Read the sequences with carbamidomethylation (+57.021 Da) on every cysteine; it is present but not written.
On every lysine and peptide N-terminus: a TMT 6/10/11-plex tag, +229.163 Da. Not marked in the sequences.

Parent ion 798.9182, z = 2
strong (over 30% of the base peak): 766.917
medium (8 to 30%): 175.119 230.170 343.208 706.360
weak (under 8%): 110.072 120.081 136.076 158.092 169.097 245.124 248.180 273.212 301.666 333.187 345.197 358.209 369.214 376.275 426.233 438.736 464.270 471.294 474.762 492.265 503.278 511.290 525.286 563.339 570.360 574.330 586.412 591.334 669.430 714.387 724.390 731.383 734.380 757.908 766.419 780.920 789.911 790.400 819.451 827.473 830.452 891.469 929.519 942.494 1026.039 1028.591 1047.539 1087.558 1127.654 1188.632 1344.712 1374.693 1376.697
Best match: DFVDLGM[Oxidation]QIASR - 99%
Mods: oxidation on M7
Elemental formula: C66[13C]4H114N17[15N]O22S
Calculated monoisotopic mass: 1595.8180 Da
Bond coverage: 8 of 11
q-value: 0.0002
Precursor neutral mass: 1595.822 Da
Residues the ladder does not order: G6-M7, Q8-I9, A10-S11
Interpreted peaks:
ion	m/z
parent-CH4SO++	766.92
b4	706.36
y1	175.12
tag ion	230.17
b1	345.20
y8-CH4SO	827.47
y8	891.47
parent-H2O++	789.91
b2	492.27
b3	591.33
y11-CH4SO	1188.63
y2-NH3	245.12
b5	819.45
a2	464.27
parent-NH3++	790.40
y9-CH4SO	942.49
y1-NH3	158.09
y7-CH4SO	714.39
y10-H2O	1087.56
y5	574.33
y3	333.19
imm F	120.08
a3	563.34

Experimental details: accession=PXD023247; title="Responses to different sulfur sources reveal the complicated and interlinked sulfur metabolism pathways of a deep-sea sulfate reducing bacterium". The sample originates from Oceanidesulfovibrio marinus. Recorded for this sample: run type: fraction series; strain: CS1; material: cells. Protein digestion was performed with trypsin. Instrument: Q Exactive Plus, HCD.